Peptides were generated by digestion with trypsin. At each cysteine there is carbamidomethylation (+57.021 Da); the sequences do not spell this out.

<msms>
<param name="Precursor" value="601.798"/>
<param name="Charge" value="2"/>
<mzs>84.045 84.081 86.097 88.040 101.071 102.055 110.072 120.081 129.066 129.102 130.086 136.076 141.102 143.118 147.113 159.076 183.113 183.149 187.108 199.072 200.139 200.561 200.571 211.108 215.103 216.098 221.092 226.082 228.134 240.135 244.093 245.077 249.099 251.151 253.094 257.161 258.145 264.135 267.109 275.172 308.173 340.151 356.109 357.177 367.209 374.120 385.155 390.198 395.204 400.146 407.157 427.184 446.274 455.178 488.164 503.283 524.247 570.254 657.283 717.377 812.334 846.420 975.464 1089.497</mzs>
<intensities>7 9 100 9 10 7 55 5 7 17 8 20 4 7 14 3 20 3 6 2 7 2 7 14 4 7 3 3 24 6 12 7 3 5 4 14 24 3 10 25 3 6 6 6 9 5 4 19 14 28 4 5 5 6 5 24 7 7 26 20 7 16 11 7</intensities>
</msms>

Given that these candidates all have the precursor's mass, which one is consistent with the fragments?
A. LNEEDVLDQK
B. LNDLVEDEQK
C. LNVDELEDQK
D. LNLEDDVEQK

A - LNEEDVLDQK. Matched b and y fragment ions: 10 for A, 5 for B, 6 for C and 6 for D.

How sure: 99%
Peak assignments: imm E-H2O (84.05), imm K-NH3 (84.08), imm L/I (86.10), imm D (88.04), imm Q (101.07), imm E (102.06), y1-H2O+ (129.10), y1-NH3+ (130.09), y1+ (147.11), int(DV-CO) (187.11), a2+ (200.14), b2-NH3+ (211.11), int(DV) (215.10), int(NE-CO) (216.10), int(NE-H2O) (226.08), b2+ (228.13), int(NE) (244.09), int(ED) (245.08), y2-H2O+ (257.16), y2-NH3+ (258.15), y2+ (275.17), b3-NH3+ (340.15), int(EED-H2O) (356.11), b3+ (357.18), int(EED) (374.12), y3+ (390.20), int(NEED) (488.16), y4+ (503.28), y6+ (717.38), y7+ (846.42), y8+ (975.46), y9+ (1089.50)